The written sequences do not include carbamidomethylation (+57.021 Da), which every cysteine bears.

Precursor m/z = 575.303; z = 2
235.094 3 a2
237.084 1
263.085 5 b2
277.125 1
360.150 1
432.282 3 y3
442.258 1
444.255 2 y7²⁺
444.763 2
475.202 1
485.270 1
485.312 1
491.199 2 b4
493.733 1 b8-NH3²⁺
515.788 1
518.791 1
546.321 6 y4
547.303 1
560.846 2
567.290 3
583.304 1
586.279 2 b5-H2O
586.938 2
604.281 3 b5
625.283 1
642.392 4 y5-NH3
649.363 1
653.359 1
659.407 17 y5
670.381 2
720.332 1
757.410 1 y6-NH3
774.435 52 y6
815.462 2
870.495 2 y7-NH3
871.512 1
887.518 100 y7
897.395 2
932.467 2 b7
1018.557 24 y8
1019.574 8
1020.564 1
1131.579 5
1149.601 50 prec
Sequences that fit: {"MMLDLNK[hydroxyisobutyryl]AK": "fairly high, 85%", "something unlisted": "very low, 15%"}
Theoretical neutral mass: 1148.5934 Da; Intensity explained: 85%; Cleavages seen: 7 of 8; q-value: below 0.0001; Measured neutral mass: 1148.591 Da; Stretches of unproven order: A8-K9

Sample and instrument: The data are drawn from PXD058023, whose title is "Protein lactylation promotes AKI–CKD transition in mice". Species of origin: Mus musculus. Conditions of this sample: material: kidney. Protease: trypsin. Instrument | timsTOF Pro. Where isotope peaks gave a fragment's charge, it was converted to its singly charged m/z.